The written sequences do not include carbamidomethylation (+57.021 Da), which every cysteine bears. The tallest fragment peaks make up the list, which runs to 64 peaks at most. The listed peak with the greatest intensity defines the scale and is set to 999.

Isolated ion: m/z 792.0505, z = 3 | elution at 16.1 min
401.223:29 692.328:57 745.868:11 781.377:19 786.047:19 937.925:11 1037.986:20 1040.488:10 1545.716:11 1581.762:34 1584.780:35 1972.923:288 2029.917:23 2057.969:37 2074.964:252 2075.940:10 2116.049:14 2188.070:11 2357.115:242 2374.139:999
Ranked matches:
#1 WLTPEEEKAEEETTAEPEKK	weak
Precursor neutral mass: 2373.130 Da
Ion assignments:
| m/z | ion |
|---|---|
| 401.22 | b3 |
| 692.33 | y18+++ |
| 786.05 | p-H2O+++ |
| 1037.99 | y18++ |
| 2057.97 | y18-NH3 |
| 2074.96 | y18 |
| 2188.07 | y19 |
| 2374.14 | p |

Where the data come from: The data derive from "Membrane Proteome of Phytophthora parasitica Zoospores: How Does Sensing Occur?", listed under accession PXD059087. Derived from Phytophthora nicotianae. Conditions of this sample: material: zoospore flagella membrane fraction; time: zoospore stage; medium: V8 liquid medium, then 2% water agar for 7 days, zoospores released in water; extract: membrane-enriched (Mem-PER), SDS-PAGE gel band in-gel tryptic digest. enzyme=trypsin. Mass spectrometer used: timsTOF Pro.